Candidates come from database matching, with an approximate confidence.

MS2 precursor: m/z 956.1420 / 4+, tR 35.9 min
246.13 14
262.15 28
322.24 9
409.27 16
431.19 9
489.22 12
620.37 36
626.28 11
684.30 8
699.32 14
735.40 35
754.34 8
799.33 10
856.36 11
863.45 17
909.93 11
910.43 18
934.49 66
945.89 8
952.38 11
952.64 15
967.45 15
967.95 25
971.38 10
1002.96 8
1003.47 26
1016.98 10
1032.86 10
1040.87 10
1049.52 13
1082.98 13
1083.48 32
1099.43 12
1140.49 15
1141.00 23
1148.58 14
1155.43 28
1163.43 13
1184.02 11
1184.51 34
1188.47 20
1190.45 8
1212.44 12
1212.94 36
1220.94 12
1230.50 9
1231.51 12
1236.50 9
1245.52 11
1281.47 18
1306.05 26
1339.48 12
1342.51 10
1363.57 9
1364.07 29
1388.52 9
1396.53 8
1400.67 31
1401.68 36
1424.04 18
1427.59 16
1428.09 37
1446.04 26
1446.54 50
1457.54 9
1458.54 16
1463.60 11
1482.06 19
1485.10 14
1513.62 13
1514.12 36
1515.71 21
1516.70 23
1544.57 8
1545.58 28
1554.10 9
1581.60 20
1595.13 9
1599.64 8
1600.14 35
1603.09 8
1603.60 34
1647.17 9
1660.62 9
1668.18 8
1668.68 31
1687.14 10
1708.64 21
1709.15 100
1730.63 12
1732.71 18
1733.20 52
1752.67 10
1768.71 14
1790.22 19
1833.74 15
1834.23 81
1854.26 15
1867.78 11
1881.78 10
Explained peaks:
262.15	y2
699.32	y6
246.13	z2
489.22	z4
626.28	z5
409.27	c1
620.37	c3
735.40	c4
863.45	c5
934.49	c6
1049.52	c7
1148.58	c8
1400.67	c10
1515.71	c11
909.93	c14 2+
967.45	c15 2+
1002.96	c16 2+
1082.98	c17 2+
1140.49	c18 2+
1184.02	c19 2+
684.30	z6+H
799.33	z7+H
856.36	z8+H
971.38	z9+H
1099.43	z10+H
910.43	c14 2+ iso1
967.95	c15 2+ iso1
1083.48	c17 2+ iso1
1141.00	c18 2+ iso1
1401.68	c10 iso1
1516.70	c11 iso1
Candidates, best first: {"(+304.21)-SNPDQADVDHDFVGDAC(+57.02)DSDQDQDGDGHQDSR": "99%"}
Mass error: +1.4 ppm
Intensity explained: 32%
Taxon: Homo sapiens
Measured neutral mass: 3820.539 Da

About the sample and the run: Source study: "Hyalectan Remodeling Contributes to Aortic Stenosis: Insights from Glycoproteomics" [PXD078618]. The material is from Homo sapiens. Conditions of this sample: material: aortic valve leaflet; extract: guanidine HCl extract, glycopeptide enriched (HILIC-Z); multiplexed groups: control valve, noncalcified and calcified regions of diseased valve, pooled reference. Proteolysis: trypsin. Tandem mass spectra were obtained on Orbitrap Ascend by means of EThcD fragmentation.